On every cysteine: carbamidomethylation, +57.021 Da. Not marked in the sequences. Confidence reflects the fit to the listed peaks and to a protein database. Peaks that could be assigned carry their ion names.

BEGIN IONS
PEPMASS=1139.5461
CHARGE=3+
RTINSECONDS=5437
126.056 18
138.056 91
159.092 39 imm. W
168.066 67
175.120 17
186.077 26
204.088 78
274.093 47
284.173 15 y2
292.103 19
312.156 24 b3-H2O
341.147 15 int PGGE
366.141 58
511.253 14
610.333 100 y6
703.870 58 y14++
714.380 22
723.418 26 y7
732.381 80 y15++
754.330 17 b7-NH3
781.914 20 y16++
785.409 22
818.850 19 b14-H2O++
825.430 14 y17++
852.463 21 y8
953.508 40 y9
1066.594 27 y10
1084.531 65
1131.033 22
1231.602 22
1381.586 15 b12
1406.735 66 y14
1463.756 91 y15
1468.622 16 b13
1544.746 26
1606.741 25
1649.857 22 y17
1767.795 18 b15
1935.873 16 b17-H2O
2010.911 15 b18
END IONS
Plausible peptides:
- DTLPQSESHQEESWLSVGPGGEITELPASAHK | 0.90
PTMs: none
Elemental formula: C147H226N40O54
Matched intensity: 55%
Bond coverage: 12 of 31
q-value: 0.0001
Protein match: Transcription termination factor 1 (TTF1, Q15361)
Residues: 185-216
Protein's organism: Homo sapiens
Measured neutral mass: 3415.616 Da

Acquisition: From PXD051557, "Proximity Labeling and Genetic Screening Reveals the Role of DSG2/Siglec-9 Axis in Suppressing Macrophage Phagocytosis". The sample was sourced from Homo sapiens. Enzyme used for proteolysis: trypsin. Mass spectrometer Q Exactive, fragmentation HCD.